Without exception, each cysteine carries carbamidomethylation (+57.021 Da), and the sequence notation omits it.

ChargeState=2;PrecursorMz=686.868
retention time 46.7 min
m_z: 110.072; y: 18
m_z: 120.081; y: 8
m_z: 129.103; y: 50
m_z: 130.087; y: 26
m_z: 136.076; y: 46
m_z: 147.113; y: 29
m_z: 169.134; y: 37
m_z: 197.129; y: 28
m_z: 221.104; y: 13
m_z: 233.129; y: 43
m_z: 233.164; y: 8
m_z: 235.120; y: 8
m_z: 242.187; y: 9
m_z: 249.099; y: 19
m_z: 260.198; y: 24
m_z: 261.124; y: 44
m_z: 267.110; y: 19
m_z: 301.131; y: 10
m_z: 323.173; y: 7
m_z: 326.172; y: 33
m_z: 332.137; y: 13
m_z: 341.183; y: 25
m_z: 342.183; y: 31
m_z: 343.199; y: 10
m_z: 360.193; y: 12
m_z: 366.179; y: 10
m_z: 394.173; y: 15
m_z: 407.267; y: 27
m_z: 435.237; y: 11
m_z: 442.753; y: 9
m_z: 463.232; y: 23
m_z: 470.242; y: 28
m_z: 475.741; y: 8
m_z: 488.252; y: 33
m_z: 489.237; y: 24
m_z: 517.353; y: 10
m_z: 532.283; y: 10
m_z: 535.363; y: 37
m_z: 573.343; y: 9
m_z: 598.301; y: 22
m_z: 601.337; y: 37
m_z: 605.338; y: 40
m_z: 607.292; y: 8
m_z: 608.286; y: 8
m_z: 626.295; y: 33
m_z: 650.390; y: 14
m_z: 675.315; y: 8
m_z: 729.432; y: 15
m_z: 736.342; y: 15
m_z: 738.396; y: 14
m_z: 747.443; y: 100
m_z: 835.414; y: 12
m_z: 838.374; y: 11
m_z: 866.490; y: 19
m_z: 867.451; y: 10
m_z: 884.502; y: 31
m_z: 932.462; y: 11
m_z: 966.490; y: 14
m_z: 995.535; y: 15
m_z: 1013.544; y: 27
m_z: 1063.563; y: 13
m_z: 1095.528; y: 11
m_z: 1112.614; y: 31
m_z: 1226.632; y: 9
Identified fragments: 110.072 imm(H); 120.081 imm(F); 129.103 y1-H2O; 130.087 y1-NH3; 136.076 imm(Y); 147.113 y1; 169.134 int PV-CO; 197.129 int PV; 233.129 a2; 235.120 int HP; 242.187 y2-H2O; 249.099 int EH-H2O; 260.198 y2; 261.124 b2; 267.110 int EH; 326.172 int PVE; 341.183 int PDK; 342.183 b3-H2O; 360.193 b3; 366.179 int VEH; 407.267 y3; 442.753 y7++; 463.232 int PVEH; 488.252 int PDKF; 489.237 b4; 517.353 y4-H2O; 535.363 y4; 598.301 a5; 601.337 int PDKFL; 605.338 y10++; 608.286 b5-H2O; 626.295 b5; 650.390 y5; 675.315 int PVEHPD; 729.432 y6-H2O; 747.443 y6; 838.374 b7; 866.490 y7-H2O; 884.502 y7; 995.535 y8-H2O; 1013.544 y8; 1095.528 b9-H2O; 1112.614 y9; 1226.632 b10
Sequence: YPVEHPDKFLK
Assignment confidence: 0.99
Theoretical neutral mass: 1371.7187 Da | Intensity explained: 82% | Bond coverage: 10 of 10 | Protein: Transitional endoplasmic reticulum ATPase (VCP, P55072) | Location: 495-505

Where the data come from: Biological source: Homo sapiens. How were the ions fragmented? By HCD.